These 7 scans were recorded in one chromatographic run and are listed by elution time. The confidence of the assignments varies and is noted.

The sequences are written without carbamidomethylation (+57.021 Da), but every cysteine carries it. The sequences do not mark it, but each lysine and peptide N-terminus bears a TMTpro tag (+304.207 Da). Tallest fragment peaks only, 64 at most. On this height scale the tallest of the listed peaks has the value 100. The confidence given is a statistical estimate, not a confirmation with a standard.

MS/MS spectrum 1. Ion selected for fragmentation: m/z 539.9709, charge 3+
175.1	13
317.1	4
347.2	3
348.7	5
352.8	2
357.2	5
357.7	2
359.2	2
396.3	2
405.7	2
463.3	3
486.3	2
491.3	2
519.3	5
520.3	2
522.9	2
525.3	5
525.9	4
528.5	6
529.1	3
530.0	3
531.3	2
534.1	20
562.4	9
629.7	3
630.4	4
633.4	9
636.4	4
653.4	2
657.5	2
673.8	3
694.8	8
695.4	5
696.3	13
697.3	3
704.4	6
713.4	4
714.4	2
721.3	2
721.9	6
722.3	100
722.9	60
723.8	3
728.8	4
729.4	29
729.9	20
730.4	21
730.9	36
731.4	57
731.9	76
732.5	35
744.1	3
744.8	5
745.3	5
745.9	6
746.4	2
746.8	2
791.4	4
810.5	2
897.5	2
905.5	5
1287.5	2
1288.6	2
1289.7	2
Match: GTVAASNPIRGN(+0.98)R (confidence 0.99)
PTMs: deamidation on N12 | Intensity explained: 31% | Bonds covered: 8 of 12 | From protein: Flagellar hook-length control protein FliK (KY5_7610, A0A291QM47) | Order not shown by the fragments: G1-T2, P8-R10, G11-N12
Peaks accounted for:
175.1	13 y1
317.1	4 n/a
347.2	3 y3
348.7	5 n/a
352.8	2 n/a
357.2	5 y6^2
357.7	2 n/a
359.2	2 n/a
396.3	2 n/a
405.7	2 n/a
463.3	3 b2
486.3	2 n/a
491.3	2 n/a
519.3	5 n/a
520.3	2 n/a
522.9	2 n/a
525.3	5 n/a
525.9	4 n/a
528.5	6 n/a
529.1	3 y10^2
530.0	3 n/a
531.3	2 n/a
534.1	20 parent-H2O^3
562.4	9 b3
629.7	3 n/a
630.4	4 n/a
633.4	9 b4
636.4	4 b10^2
653.4	2 n/a
657.5	2 n/a
673.8	3 n/a
694.8	8 n/a
695.4	5 n/a
696.3	13 y6-NH3
697.3	3 y6-NH3+i
704.4	6 b5
713.4	4 y6
714.4	2 y6+i
721.3	2 n/a
721.9	6 n/a
722.3	100 b12^2
722.9	60 n/a
723.8	3 n/a
728.8	4 n/a
729.4	29 n/a
729.9	20 n/a
730.4	21 n/a
730.9	36 n/a
731.4	57 n/a
731.9	76 n/a
732.5	35 n/a
744.1	3 n/a
744.8	5 n/a
745.3	5 n/a
745.9	6 n/a
746.4	2 n/a
746.8	2 n/a
791.4	4 b6
810.5	2 n/a
897.5	2 y8-NH3
905.5	5 b7
1287.5	2 n/a
1288.6	2 n/a
1289.7	2 n/a

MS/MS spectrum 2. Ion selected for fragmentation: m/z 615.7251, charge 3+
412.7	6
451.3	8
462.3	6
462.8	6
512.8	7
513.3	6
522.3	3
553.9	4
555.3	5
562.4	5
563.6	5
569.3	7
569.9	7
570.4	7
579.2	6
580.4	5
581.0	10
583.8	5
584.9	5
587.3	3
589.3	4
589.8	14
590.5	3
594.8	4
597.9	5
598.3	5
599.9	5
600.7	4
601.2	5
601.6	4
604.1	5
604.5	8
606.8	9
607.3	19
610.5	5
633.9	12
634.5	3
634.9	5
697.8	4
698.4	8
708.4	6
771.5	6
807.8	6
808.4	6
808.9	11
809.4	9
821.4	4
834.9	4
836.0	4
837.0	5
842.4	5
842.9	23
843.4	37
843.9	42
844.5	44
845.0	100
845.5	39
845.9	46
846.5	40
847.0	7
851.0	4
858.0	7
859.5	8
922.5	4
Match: SKVTLEQK (confidence 0.65)
Peaks accounted for:
412.7	6 n/a
451.3	8 y1
462.3	6 n/a
462.8	6 n/a
512.8	7 n/a
513.3	6 n/a
522.3	3 n/a
553.9	4 n/a
555.3	5 n/a
562.4	5 n/a
563.6	5 n/a
569.3	7 n/a
569.9	7 n/a
570.4	7 n/a
579.2	6 n/a
580.4	5 n/a
581.0	10 n/a
583.8	5 n/a
584.9	5 n/a
587.3	3 n/a
589.3	4 n/a
589.8	14 n/a
590.5	3 n/a
594.8	4 n/a
597.9	5 n/a
598.3	5 n/a
599.9	5 n/a
600.7	4 n/a
601.2	5 n/a
601.6	4 n/a
604.1	5 n/a
604.5	8 n/a
606.8	9 n/a
607.3	19 n/a
610.5	5 n/a
633.9	12 b6^2
634.5	3 n/a
634.9	5 n/a
697.8	4 n/a
698.4	8 n/a
708.4	6 y3
771.5	6 n/a
807.8	6 n/a
808.4	6 n/a
808.9	11 n/a
809.4	9 n/a
821.4	4 n/a
834.9	4 n/a
836.0	4 n/a
837.0	5 n/a
842.4	5 n/a
842.9	23 n/a
843.4	37 n/a
843.9	42 n/a
844.5	44 n/a
845.0	100 n/a
845.5	39 n/a
845.9	46 n/a
846.5	40 n/a
847.0	7 n/a
851.0	4 n/a
858.0	7 n/a
859.5	8 n/a
922.5	4 y5

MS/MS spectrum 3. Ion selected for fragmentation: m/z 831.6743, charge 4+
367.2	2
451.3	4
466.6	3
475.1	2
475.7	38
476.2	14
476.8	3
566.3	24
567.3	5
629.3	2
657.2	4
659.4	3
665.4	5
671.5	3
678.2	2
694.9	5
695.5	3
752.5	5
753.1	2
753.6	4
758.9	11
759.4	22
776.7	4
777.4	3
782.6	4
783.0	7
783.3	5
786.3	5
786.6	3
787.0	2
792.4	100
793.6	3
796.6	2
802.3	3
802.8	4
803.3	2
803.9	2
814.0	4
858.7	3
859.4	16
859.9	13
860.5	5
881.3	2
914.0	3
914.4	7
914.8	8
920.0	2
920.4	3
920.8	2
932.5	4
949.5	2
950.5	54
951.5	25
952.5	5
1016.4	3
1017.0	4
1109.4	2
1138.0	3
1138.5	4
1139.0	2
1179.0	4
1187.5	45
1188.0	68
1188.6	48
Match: KCEQYASQNPGCAN(+0.98)GVPTSVDK (confidence 0.55); else KCEQYASQ(+0.98)NPGCANGVPTSVDK (confidence 0.10); else KCEQYASQN(+0.98)PGCANGVPTSVDK (confidence 0.10)
The site of the modification is ambiguous.
Peaks accounted for (first sequence):
367.2	2 n/a
451.3	4 y1
466.6	3 n/a
475.1	2 n/a
475.7	38 y6^2
476.2	14 n/a
476.8	3 n/a
566.3	24 y2
567.3	5 y2+i
629.3	2 n/a
657.2	4 n/a
659.4	3 n/a
665.4	5 y3
671.5	3 n/a
678.2	2 n/a
694.9	5 n/a
695.5	3 n/a
752.5	5 y4
753.1	2 n/a
753.6	4 n/a
758.9	11 n/a
759.4	22 n/a
776.7	4 n/a
777.4	3 n/a
782.6	4 n/a
783.0	7 n/a
783.3	5 n/a
786.3	5 n/a
786.6	3 n/a
787.0	2 n/a
792.4	100 n/a
793.6	3 n/a
796.6	2 n/a
802.3	3 n/a
802.8	4 n/a
803.3	2 n/a
803.9	2 n/a
814.0	4 n/a
858.7	3 n/a
859.4	16 b9^2
859.9	13 n/a
860.5	5 n/a
881.3	2 n/a
914.0	3 n/a
914.4	7 n/a
914.8	8 n/a
920.0	2 n/a
920.4	3 n/a
920.8	2 n/a
932.5	4 n/a
949.5	2 n/a
950.5	54 y6
951.5	25 y6+i
952.5	5 n/a
1016.4	3 n/a
1017.0	4 n/a
1109.4	2 n/a
1138.0	3 b15^2
1138.5	4 n/a
1139.0	2 n/a
1179.0	4 n/a
1187.5	45 n/a
1188.0	68 b16^2
1188.6	48 n/a

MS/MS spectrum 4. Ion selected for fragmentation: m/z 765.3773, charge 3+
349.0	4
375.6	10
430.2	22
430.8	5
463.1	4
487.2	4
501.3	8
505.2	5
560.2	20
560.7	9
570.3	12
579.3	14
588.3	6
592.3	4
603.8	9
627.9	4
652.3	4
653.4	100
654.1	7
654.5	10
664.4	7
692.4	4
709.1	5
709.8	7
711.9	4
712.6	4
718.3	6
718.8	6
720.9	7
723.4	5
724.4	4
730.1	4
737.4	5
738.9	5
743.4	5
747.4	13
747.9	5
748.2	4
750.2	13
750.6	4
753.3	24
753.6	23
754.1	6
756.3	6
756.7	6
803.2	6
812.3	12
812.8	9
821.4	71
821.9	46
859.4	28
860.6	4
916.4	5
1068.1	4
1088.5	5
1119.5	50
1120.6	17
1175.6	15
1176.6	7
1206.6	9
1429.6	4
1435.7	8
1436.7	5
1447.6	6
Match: AYNPPPGSSPYPGLECAGR (confidence 0.90)
PTMs: only the fixed ones | Intensity explained: 59% | Bonds covered: 9 of 18 | From protein: Quinone oxidoreductase (KY5_4126, A0A291QCE0) | Order not shown by the fragments: A1-N3, P6-G7, P10-Y11, P12-L14, C16-R19
Peaks accounted for:
349.0	4 n/a
375.6	10 b4^2
430.2	22 y8^2
430.8	5 n/a
463.1	4 y4
487.2	4 n/a
501.3	8 b7^2
505.2	5 n/a
560.2	20 y10^2
560.7	9 n/a
570.3	12 n/a
579.3	14 b9-H2O^2
588.3	6 b9^2
592.3	4 y5
603.8	9 y11^2
627.9	4 b10-H2O^2
652.3	4 n/a
653.4	100 b3
654.1	7 n/a
654.5	10 n/a
664.4	7 n/a
692.4	4 n/a
709.1	5 n/a
709.8	7 n/a
711.9	4 n/a
712.6	4 n/a
718.3	6 b11^2
718.8	6 n/a
720.9	7 n/a
723.4	5 n/a
724.4	4 n/a
730.1	4 n/a
737.4	5 n/a
738.9	5 n/a
743.4	5 n/a
747.4	13 n/a
747.9	5 n/a
748.2	4 n/a
750.2	13 n/a
750.6	4 n/a
753.3	24 n/a
753.6	23 n/a
754.1	6 n/a
756.3	6 n/a
756.7	6 n/a
803.2	6 n/a
812.3	12 y16-H2O^2
812.8	9 n/a
821.4	71 y16^2
821.9	46 n/a
859.4	28 y8
860.6	4 n/a
916.4	5 n/a
1068.1	4 n/a
1088.5	5 b8
1119.5	50 y10
1120.6	17 y10+i
1175.6	15 b9
1176.6	7 b9+i
1206.6	9 y11
1429.6	4 n/a
1435.7	8 b11
1436.7	5 b11+i
1447.6	6 y14

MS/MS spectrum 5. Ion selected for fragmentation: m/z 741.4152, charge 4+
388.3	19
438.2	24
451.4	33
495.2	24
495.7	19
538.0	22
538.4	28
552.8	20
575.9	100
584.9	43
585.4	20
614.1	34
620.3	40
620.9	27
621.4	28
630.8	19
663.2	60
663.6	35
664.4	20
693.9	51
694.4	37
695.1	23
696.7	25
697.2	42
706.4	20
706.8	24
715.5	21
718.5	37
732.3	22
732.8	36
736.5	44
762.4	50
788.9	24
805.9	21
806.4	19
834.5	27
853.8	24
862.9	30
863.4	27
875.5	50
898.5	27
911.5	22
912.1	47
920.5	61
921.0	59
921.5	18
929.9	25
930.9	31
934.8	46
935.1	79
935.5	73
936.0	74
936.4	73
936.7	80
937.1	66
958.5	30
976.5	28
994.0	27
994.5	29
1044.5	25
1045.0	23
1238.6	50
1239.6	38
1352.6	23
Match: VSGDVLTFN(+0.98)GGHSFAKPTSK (confidence 0.95)
PTMs: deamidation on N9 | Intensity explained: 35% | Bonds covered: 12 of 19 | From protein: GH64 domain-containing protein (KY5_7068c, A0A291QKP8) | Order not shown by the fragments: V1-V5, H12-S13, F14-A15, P17-T18
Peaks accounted for:
388.3	19 n/a
438.2	24 n/a
451.4	33 y1
495.2	24 n/a
495.7	19 n/a
538.0	22 n/a
538.4	28 y2
552.8	20 n/a
575.9	100 y11^3
584.9	43 y5^2
585.4	20 n/a
614.1	34 y12^3
620.3	40 n/a
620.9	27 n/a
621.4	28 n/a
630.8	19 n/a
663.2	60 y13^3 or b4
663.6	35 n/a
664.4	20 n/a
693.9	51 n/a
694.4	37 n/a
695.1	23 n/a
696.7	25 n/a
697.2	42 n/a
706.4	20 n/a
706.8	24 n/a
715.5	21 n/a
718.5	37 n/a
732.3	22 n/a
732.8	36 n/a
736.5	44 y4
762.4	50 b5
788.9	24 b13^2
805.9	21 y17^3 or y9^2
806.4	19 n/a
834.5	27 y10^2
853.8	24 n/a
862.9	30 n/a
863.4	27 y11^2
875.5	50 b6
898.5	27 n/a
911.5	22 y12-H2O^2
912.1	47 n/a
920.5	61 y12^2
921.0	59 n/a
921.5	18 n/a
929.9	25 n/a
930.9	31 n/a
934.8	46 n/a
935.1	79 n/a
935.5	73 n/a
936.0	74 n/a
936.4	73 n/a
936.7	80 n/a
937.1	66 n/a
958.5	30 b7-H2O
976.5	28 b7
994.0	27 n/a
994.5	29 y13^2
1044.5	25 y14^2
1045.0	23 n/a
1238.6	50 b9
1239.6	38 n/a
1352.6	23 b11

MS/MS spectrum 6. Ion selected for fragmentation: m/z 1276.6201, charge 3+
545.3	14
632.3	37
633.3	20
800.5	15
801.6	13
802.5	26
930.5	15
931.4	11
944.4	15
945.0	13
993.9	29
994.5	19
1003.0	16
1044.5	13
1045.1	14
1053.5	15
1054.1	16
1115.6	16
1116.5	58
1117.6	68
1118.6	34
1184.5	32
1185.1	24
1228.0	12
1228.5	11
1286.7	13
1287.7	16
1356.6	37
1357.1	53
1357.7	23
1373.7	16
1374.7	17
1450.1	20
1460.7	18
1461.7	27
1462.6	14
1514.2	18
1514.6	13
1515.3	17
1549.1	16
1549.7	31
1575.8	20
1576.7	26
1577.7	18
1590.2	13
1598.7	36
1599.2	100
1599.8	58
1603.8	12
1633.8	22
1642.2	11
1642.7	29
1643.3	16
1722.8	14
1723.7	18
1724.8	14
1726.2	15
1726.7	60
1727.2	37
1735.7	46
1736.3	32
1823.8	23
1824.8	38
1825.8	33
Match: SAHTVWEGSLTEGSGTVTFDSSGIGEQ(+0.98)AVSWPSR (confidence 0.65); else SAHTVWEGSLTEGSGTVTFDSSGIGEQAVSWPSR as its M+1 isotope (confidence 0.25)
The 1 Da shift has two readings: isotope or deamidation.
From protein: Organic hydroperoxide resistance protein (KY5_6875, A0A291QKA8)
Peaks accounted for (first sequence):
545.3	14 y4
632.3	37 y5
633.3	20 y5+i
800.5	15 b5
801.6	13 n/a
802.5	26 y7
930.5	15 n/a
931.4	11 n/a
944.4	15 n/a
945.0	13 n/a
993.9	29 n/a
994.5	19 n/a
1003.0	16 b17^2
1044.5	13 n/a
1045.1	14 n/a
1053.5	15 b18^2
1054.1	16 n/a
1115.6	16 b7
1116.5	58 n/a
1117.6	68 y10
1118.6	34 y10+i
1184.5	32 b20^2
1185.1	24 n/a
1228.0	12 n/a
1228.5	11 y24^2
1286.7	13 n/a
1287.7	16 y12
1356.6	37 n/a
1357.1	53 y27^2
1357.7	23 n/a
1373.7	16 n/a
1374.7	17 y13
1450.1	20 n/a
1460.7	18 n/a
1461.7	27 y14
1462.6	14 y14+i
1514.2	18 n/a
1514.6	13 y29^2
1515.3	17 n/a
1549.1	16 n/a
1549.7	31 b28^2
1575.8	20 n/a
1576.7	26 y15
1577.7	18 y15+i
1590.2	13 b29-NH3^2 or b29-H2O^2
1598.7	36 n/a
1599.2	100 b29^2
1599.8	58 n/a
1603.8	12 n/a
1633.8	22 b30-NH3^2 or b30-H2O^2
1642.2	11 b30^2
1642.7	29 n/a
1643.3	16 n/a
1722.8	14 n/a
1723.7	18 y16
1724.8	14 y16+i
1726.2	15 n/a
1726.7	60 n/a
1727.2	37 n/a
1735.7	46 b31^2
1736.3	32 n/a
1823.8	23 n/a
1824.8	38 y17
1825.8	33 y17+i

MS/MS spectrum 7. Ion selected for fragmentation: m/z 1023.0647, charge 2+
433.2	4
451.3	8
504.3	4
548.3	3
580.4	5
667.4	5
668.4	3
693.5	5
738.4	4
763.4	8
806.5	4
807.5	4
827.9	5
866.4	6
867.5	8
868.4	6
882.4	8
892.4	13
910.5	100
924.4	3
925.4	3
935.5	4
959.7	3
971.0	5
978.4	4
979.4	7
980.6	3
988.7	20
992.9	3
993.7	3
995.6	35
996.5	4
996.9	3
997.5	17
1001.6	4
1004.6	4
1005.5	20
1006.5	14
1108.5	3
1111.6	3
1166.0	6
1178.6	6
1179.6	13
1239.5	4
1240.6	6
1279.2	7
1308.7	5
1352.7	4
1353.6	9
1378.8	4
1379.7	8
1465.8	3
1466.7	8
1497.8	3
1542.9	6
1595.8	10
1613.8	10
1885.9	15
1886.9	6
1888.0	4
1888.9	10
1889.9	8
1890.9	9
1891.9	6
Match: QAYAEGWELLEK (confidence 0.90)
PTMs: only the fixed ones | Intensity explained: 16% | Bonds covered: 10 of 11 | Order not shown by the fragments: Q1-A2
Peaks accounted for:
433.2	4 n/a
451.3	8 y1
504.3	4 b2
548.3	3 n/a
580.4	5 y2
667.4	5 b3
668.4	3 n/a
693.5	5 y3
738.4	4 b4
763.4	8 n/a
806.5	4 y4
807.5	4 n/a
827.9	5 n/a
866.4	6 n/a
867.5	8 b5
868.4	6 b5+i
882.4	8 n/a
892.4	13 n/a
910.5	100 n/a
924.4	3 b6
925.4	3 n/a
935.5	4 y5
959.7	3 n/a
971.0	5 n/a
978.4	4 n/a
979.4	7 n/a
980.6	3 n/a
988.7	20 n/a
992.9	3 n/a
993.7	3 n/a
995.6	35 n/a
996.5	4 n/a
996.9	3 n/a
997.5	17 n/a
1001.6	4 n/a
1004.6	4 n/a
1005.5	20 n/a
1006.5	14 n/a
1108.5	3 n/a
1111.6	3 n/a
1166.0	6 n/a
1178.6	6 y7
1179.6	13 n/a
1239.5	4 b8
1240.6	6 n/a
1279.2	7 n/a
1308.7	5 n/a
1352.7	4 b9
1353.6	9 n/a
1378.8	4 y9
1379.7	8 n/a
1465.8	3 b10
1466.7	8 n/a
1497.8	3 n/a
1542.9	6 n/a
1595.8	10 y11-NH3
1613.8	10 n/a
1885.9	15 n/a
1886.9	6 n/a
1888.0	4 n/a
1888.9	10 n/a
1889.9	8 n/a
1890.9	9 n/a
1891.9	6 n/a

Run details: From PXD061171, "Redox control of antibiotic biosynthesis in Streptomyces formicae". The specimen is from Streptomyces formicae. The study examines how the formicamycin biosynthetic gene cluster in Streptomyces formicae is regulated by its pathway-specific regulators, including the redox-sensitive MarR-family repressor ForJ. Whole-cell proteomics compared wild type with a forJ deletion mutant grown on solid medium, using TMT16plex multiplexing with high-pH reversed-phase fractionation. Recorded for this sample: material: whole-cell biomass; medium: SFM agar; time: 5 days growth. Enzymatic digestion was performed using trypsin. Peptides were fragmented with CID and the spectra were recorded on Orbitrap Eclipse. MS2 resolution: low (0.5 m/z tolerance).